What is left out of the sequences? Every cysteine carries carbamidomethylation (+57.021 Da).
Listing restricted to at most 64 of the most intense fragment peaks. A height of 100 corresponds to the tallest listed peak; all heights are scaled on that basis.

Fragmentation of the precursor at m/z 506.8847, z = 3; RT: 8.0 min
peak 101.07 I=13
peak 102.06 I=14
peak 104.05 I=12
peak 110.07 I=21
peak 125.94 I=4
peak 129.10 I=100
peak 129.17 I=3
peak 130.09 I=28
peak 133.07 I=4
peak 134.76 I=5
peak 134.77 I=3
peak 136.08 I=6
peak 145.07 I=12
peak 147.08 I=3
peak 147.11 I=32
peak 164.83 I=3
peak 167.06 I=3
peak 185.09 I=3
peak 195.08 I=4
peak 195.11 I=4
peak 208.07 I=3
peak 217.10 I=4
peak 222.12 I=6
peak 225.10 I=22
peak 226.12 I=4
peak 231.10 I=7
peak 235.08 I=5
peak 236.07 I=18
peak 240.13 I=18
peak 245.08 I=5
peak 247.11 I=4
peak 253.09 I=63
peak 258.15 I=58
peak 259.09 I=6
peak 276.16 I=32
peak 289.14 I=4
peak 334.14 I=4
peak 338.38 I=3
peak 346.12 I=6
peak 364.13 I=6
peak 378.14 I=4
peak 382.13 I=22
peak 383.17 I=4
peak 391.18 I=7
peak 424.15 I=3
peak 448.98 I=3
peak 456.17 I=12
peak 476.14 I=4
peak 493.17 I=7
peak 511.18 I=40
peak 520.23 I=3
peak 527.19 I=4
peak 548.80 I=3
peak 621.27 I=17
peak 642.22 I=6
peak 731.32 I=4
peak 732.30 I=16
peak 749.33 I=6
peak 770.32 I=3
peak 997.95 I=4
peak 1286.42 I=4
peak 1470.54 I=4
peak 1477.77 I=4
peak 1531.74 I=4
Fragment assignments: y1 +K at 147.11; y2 +E at 276.16; y3 +D at 391.18; y4 +E at 520.23; y5 +T at 621.27; y6 +Q at 749.33; b2 +DH at 253.09; b3 +E at 382.13; b4 +E at 511.18; b5 +M at 642.22; b6 +K at 770.32; y1-H2O at 129.10; y1-NH3 at 130.09; y2-H2O at 258.15; y6-H2O at 731.32; y6-NH3 at 732.30; b2-H2O at 235.08; b3-H2O at 364.13; b4-H2O at 493.17; a2 at 225.10; TE internal at 231.10; ED internal at 245.08; EE internal at 259.09; TED internal at 346.12; HEEM internal at 527.19; immonium Q at 101.07; immonium E at 102.06; immonium M at 104.05; immonium H at 110.07
Possible peptides: {"DHEEMKQTEDEK": 0.99}
Chemical formula: C60H95N17O27S
Share of listed intensity explained: 76%
Backbone bonds with an ion: 10 of 11
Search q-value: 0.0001
Species: Mus musculus
Observed mass: 1517.632 Da
Residues whose order the peaks leave open: D1-H2

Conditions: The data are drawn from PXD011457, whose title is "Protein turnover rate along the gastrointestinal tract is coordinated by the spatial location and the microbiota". Species of origin: Mus musculus. Sample conditions: fraction: SAX fraction pH 3. Digested with trypsin. The technique used to fragment the peptides was HCD.